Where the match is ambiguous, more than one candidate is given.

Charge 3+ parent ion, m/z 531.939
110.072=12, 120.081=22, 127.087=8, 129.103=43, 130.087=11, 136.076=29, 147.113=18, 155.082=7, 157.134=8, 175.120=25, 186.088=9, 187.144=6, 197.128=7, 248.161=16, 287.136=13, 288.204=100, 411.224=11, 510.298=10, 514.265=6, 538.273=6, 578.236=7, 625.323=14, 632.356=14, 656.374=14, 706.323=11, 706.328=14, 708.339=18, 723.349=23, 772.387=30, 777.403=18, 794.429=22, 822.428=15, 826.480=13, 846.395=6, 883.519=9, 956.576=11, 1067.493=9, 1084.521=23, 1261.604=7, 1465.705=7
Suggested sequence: KTH[Carbamidomethyl]NQGVFDVYTK (40%); [Carbamidomethyl]-KTHNQGVFDVYTK (25%); K[Carbamidomethyl]THNQGVFDVYTK (5%)
The site of the modification is ambiguous.
Neutral mass: 1592.795 Da
Fragment ions (first sequence): y1-18 129.103; y6 772.387; immonium Y 136.076; b9 1084.521; b6 723.349; a7 794.429; immonium F 120.081; y1 147.113; y2 248.161; b7 822.428; b6-17 706.328; y5 625.323; immonium H 110.072; y1-17 130.087; y3 411.224; y4 510.298; b9-17 1067.493; int. QG 186.088; y12 1465.705; b4 538.273

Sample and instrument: Source organism: Enterobacter cloacae. The sample: strain: ATCC 23355; material: cell lysate; extract: streptavidin enrichment of click-labelled proteins. Digested with trypsin. Run on Q Exactive Plus. The peak lists were processed by MaxQuant, which moves fragments of known charge to their 1+ m/z.